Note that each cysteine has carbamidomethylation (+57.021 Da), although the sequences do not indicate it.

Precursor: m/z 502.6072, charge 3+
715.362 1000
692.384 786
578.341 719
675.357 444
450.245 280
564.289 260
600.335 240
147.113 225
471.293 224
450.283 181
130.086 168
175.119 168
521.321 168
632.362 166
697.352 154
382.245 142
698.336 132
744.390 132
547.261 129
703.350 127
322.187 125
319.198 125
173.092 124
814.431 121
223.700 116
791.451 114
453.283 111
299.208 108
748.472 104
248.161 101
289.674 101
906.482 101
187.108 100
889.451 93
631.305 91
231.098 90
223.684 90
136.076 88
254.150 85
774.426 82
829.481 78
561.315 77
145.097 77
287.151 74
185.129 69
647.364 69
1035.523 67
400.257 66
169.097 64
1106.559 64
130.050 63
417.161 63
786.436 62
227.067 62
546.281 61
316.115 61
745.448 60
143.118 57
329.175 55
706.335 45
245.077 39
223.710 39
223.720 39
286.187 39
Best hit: KGLTAEDVNGAFRK
Confidence: very high
PTMs: none
Calculated mass: 1504.7998 Da
Mass error: -0.0 ppm
Matched intensity: 67%
Bonds covered: 10 of 13
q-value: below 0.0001
From protein: Glyceraldehyde-3-phosphate dehydrogenase (KK1_019487, A0A151TCW6)
Neutral mass: 1504.800 Da
Residues the ladder does not order: K1-L3, F12-R13
Assignments: 130.09 y1-NH3 | 145.10 TA-CO internal | 147.11 y1 | 169.10 b2-NH3 | 173.09 TA internal | 227.07 ED-H2O internal | 245.08 ED internal | 286.19 y2-NH3 | 289.67 y5++ | 299.21 b3 | 316.12 AED internal | 382.25 b4-H2O | 400.26 b4 | 417.16 TAED internal | 450.28 y3 | 453.28 b5-H2O | 471.29 b5 | 521.32 y4 | 561.32 y5-NH3 | 578.34 y5 | 600.34 b6 | 675.36 y6-NH3 | 692.38 y6 | 697.35 b7-H2O | 698.34 b7-NH3 | 715.36 b7 | 774.43 y7-NH3 | 786.44 a8 | 791.45 y7 | 814.43 b8 | 889.45 y8-NH3 | 906.48 y8 | 1035.52 y9 | 1106.56 y10

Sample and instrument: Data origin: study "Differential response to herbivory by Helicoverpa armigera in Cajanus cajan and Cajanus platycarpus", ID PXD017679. Derived from Cajanus cajan. Proteins were subjected to digestion with trypsin. MS instrument: Q Exactive HF.